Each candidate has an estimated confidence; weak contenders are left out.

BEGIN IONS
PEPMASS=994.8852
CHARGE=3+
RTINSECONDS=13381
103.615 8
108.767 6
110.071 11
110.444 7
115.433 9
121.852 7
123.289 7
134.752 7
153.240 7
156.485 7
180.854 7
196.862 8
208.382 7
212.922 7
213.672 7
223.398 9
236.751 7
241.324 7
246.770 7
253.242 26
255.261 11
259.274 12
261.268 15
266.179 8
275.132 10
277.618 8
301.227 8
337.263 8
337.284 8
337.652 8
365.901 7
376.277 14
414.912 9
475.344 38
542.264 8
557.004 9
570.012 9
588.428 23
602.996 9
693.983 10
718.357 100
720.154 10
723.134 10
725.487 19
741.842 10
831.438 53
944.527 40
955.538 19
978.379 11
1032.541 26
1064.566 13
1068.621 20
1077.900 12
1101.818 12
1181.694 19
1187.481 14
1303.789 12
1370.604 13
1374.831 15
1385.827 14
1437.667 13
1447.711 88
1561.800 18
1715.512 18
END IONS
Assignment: (tmt)-DTGTNILSSVDDIQLLLDDHIVK(tmt) (prob. 0.99)
Mods: a TMT 6/10/11-plex tag on the N-terminus and a TMT 6/10/11-plex tag on K23
Formula: C125[13C]8H222N30[15N]2O44
Calculated mass: 2981.6327 Da
Matched intensity: 45%
Bond coverage: 11 of 22
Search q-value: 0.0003
Source protein: Dynein heavy chain, axonemal (MGAL_10B002920, A0A8B6BVQ6)
Residues: 915-937
Taxon: Mytilus galloprovincialis
Peaks accounted for: imm H at 110.071 | y1 at 376.277 | y2 at 475.344 | y3 at 588.428 | b5 at 718.357 | y4 at 725.487 | b6 at 831.438 | b7 at 944.527 | y6 at 955.538 | y7 at 1068.621 | y8 at 1181.694 | b12 at 1447.711

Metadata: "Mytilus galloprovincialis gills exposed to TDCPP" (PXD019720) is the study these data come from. The sample material stems from Mytilus galloprovincialis. Sample details: run type: fraction series; material: gills; mixed conditions: control, solvent control (acetone) and TDCPP 10 µg/L at 7 and 28 days; extract: high pH reversed-phase peptide fraction; fraction: fraction 4. Proteins were proteolysed with trypsin. The instrument in this experiment was LTQ Orbitrap Elite.